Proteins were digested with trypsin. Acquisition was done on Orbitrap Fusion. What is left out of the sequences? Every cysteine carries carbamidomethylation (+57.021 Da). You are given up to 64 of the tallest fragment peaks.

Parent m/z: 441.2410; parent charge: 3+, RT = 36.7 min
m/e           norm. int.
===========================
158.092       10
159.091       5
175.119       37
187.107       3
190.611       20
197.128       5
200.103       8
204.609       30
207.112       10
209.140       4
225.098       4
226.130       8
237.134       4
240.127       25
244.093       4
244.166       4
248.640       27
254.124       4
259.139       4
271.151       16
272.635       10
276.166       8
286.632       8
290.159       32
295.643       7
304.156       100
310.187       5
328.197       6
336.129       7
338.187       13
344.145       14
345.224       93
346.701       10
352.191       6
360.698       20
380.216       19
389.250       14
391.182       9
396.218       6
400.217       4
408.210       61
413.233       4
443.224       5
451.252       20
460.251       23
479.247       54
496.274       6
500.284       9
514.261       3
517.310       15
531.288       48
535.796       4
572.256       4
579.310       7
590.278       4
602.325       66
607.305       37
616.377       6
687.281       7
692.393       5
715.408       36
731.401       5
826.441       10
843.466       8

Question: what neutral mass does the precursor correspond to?
1320.701 Da, the result of (m/z minus 1.00728) times 3.

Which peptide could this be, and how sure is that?
1. RNHAQLAADGIR, 99%

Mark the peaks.
| m/z | ion |
|---|---|
| 158.092 | y(1)-NH3 |
| 175.119 | y(1) |
| 200.103 | int. AQ |
| 204.609 | b(3) 2+ |
| 240.127 | b(4) 2+ |
| 244.093 | int. ADG |
| 254.124 | b(2)-NH3 |
| 271.151 | b(2) |
| 295.643 | b(5)-NH3 2+ |
| 304.156 | b(5) 2+ |
| 328.197 | y(3)-NH3 |
| 345.224 | y(3) |
| 360.698 | b(6) 2+ |
| 380.216 | a(3) |
| 391.182 | b(3)-NH3 |
| 396.218 | b(7) 2+ |
| 408.210 | b(3) |
| 413.233 | y(8)-H2O 2+ |
| 443.224 | y(4)-NH3 |
| 451.252 | a(4) |
| 460.251 | y(4) |
| 479.247 | b(4) |
| 514.261 | y(5)-NH3 |
| 531.288 | y(5) |
| 579.310 | a(5) |
| 590.278 | b(5)-NH3 |
| 602.325 | y(6) |
| 607.305 | b(5) |
| 715.408 | y(7) |
| 826.441 | y(8)-NH3 |
| 843.466 | y(8) |
Likely also present: ESHVHDVQITR/3 at m/z 440.89, with y(2) 276.166, y(3) 389.250, y(4) 517.310, y(5) 616.377, y(6) 731.401